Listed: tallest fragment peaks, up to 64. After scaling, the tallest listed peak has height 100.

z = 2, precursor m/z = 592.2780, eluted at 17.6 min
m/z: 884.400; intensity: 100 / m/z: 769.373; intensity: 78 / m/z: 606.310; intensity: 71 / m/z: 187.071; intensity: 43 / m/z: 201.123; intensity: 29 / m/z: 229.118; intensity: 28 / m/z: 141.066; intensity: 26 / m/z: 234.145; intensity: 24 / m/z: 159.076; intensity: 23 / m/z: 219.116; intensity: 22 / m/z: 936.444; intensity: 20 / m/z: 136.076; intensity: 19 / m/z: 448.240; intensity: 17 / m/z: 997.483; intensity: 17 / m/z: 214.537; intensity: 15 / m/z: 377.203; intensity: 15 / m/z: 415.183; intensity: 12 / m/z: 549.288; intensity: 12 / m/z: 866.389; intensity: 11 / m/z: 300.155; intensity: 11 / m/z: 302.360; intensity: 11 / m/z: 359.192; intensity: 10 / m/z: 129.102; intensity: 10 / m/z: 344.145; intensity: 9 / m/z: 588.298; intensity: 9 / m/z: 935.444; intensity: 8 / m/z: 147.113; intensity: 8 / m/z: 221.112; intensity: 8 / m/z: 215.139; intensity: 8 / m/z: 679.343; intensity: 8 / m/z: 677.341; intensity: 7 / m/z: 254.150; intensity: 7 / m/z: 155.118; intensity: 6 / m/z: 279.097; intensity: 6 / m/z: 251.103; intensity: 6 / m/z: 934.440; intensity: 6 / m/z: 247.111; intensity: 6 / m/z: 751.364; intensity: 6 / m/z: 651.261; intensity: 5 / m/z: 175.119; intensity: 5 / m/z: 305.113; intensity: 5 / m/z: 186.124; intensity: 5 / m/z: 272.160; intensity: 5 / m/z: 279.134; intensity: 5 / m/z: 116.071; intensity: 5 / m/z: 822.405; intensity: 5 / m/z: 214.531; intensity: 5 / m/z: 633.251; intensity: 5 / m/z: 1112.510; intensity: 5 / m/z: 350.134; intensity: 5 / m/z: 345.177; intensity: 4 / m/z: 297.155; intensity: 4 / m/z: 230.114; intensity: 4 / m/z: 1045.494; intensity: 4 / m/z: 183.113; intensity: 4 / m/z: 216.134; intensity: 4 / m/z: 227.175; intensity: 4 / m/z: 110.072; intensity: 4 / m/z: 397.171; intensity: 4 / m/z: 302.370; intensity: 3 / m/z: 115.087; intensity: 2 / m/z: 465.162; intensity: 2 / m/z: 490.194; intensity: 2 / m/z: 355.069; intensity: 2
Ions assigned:
147.113,y1+
234.145,y2+
377.203,y3+
448.240,y4+
549.288,y5+
606.310,y6+
769.373,y7+
884.400,y8+
997.483,y9+
1112.510,y10+
187.071,b2+
300.155,b3+
415.183,b4+
129.102,y1-H2O+
216.134,y2-H2O+
359.192,y3-H2O+
588.298,y6-H2O+
751.364,y7-H2O+
866.389,y8-H2O+
397.171,b4-H2O+
159.076,a2+
272.160,a3+
201.123,internal-DI-CO
229.118,internal-DI
230.114,internal-GTA
251.103,internal-DY-CO
279.097,internal-DY
344.145,internal-DID
136.076,immonium Y
Leading candidate: ADIDYGTAE(+14.02)SK, probability 90%
Mods: methylation on E9 | Calculated mass: 1182.5404 Da | Share of listed intensity explained: 71% | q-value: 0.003 | From protein: Small ribosomal subunit protein uS3 (rpsC, Q5ZYN7) | Residues: 179-189 | Species: Legionella pneumophila

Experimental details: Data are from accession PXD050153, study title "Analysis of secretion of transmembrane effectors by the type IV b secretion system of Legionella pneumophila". The biological material was derived from Legionella pneumophila. The sample was digested using trypsin. Peptides were fragmented with HCD and the spectra were recorded on Q Exactive.